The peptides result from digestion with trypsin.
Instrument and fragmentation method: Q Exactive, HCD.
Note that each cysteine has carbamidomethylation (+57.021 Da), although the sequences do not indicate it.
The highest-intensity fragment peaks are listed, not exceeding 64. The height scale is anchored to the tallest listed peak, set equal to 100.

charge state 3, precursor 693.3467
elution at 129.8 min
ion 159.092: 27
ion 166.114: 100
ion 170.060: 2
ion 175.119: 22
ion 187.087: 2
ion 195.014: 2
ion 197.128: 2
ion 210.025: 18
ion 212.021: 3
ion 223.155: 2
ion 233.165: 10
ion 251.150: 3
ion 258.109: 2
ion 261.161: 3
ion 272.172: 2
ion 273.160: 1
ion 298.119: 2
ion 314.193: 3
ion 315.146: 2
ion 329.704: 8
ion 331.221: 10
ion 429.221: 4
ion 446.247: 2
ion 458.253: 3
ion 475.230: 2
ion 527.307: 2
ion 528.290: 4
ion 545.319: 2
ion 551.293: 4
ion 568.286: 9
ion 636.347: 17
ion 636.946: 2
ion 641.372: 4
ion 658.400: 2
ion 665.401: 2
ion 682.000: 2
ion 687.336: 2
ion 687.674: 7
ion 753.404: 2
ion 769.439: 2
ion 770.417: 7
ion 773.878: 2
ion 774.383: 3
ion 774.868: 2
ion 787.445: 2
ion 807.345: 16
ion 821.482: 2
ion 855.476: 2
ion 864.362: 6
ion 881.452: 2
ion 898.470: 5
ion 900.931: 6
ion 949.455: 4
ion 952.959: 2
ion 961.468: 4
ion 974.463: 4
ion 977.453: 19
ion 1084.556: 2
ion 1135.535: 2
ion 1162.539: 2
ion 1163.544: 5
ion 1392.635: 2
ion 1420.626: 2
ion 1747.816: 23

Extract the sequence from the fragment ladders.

Precursor: m/z 693.3467; charge: 3+; neutral mass: 2077.018 Da.

y-ion ladder, read starting at the C-terminus, from H2O plus a proton (19.018):
y1 175.119: +156.101 = R
y2 331.221: +156.102 = R
y3 446.247: +115.026 = D
y4 545.319: +99.072 = V
y5 658.400: +113.081 = L/I
y6 787.445: +129.045 = E
Difference between MH+ and the last y ion: 1290.58 = a stretch that the mass alone does not identify

The b series goes from the N-terminus, and its starting value is a proton (1.007):
b2 261.161: +260.154 = possibly F + L/I
b? 807.345: +546.184 = a stretch that the mass alone does not identify
b? 864.362: +57.017 = G
b? 977.453: +113.091 = L/I
b? 1163.544: +186.091 = W
b? 1420.626: +257.082 = possibly C(+57.02) + P, or E + Q
b? 1747.816: +327.190 = a stretch that the mass alone does not identify
From the last b ion up to MH+ less water: 312.20 = a mass that would fit R + R

Between the cleavages of b 1163.544 and y 787.445, by the precursor mass: 128.04 = Q

Result: [gap 260.154][gap 546.184]GLWQELVDRR, incomplete where a mass is shown. L = Leu or Ile.

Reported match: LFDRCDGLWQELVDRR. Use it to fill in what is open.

LF weighs 260.152, for the gap of 260.154.
DRC[Carbamidomethyl]D weighs 546.186, for the gap of 546.184.
Its calculated mass is 2077.016 Da, and the precursor gives 2077.018.

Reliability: high, 99%
Fragment assignments: 175.119 y1 | 331.221 y2 | 166.114 y2^2 | 446.247 y3 | 545.319 y4 | 273.160 y4^2 | 658.400 y5 | 329.704 y5^2 | 787.445 y6 | 458.253 y7^2 | 551.293 y8^2 | 636.347 y10^2 | 773.878 y12^2 | 568.286 y13^3 | 261.161 b2 | 807.345 b6 | 864.362 b7 | 977.453 b8 | 1163.544 b9 | 1420.626 b11 | 1747.816 b14 | 314.193 y2-17 | 429.221 y3-17 | 527.307 y4-18 | 528.290 y4-17 | 641.372 y5-17 | 769.439 y6-18 | 770.417 y6-17 | 898.470 y7-17 | 1084.556 y8-17 | 900.931 y14-17^2 | 974.463 y15-17^2 | 233.165 a2 | 949.455 a8 | 1135.535 a9 | 1392.635 a11 | 687.336 parent-18^3 | 687.674 parent-17^3 | 258.109 int(QE) | 315.146 int(WQ) | 159.092 imm W | 774.383 y12^2+i